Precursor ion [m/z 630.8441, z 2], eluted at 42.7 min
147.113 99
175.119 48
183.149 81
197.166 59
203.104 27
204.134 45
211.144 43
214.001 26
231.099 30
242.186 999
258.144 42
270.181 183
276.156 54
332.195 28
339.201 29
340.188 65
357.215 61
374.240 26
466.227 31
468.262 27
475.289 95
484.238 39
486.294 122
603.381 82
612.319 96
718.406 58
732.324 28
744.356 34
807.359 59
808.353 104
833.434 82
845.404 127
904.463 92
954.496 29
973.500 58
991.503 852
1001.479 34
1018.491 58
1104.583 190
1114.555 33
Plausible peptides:
- (+57.02)-VLSADDKTNIK (prob. 0.75)
Neutral mass: 1259.674 Da
Peak identities:
y1	147.113
a2	242.186
b2	270.181
b3-H2O	339.201
b3	357.215
y3	374.240
y4	475.289
y5	603.381
y6	718.406
y7	833.434
y8	904.463
y9-H2O	973.500
y9	991.503
b9	1001.479
y10	1104.583
b10	1114.555

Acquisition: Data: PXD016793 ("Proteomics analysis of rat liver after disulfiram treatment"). Organism: Rattus norvegicus. The sample: strain: Sprague-Dawley; material: liver; treatment: none (standard diet alone); dose: 0 mg/kg body weight; medium: standard diet; time: 12 weeks. Digestion protease: trypsin. Fragmentation by HCD; spectra measured on Q Exactive.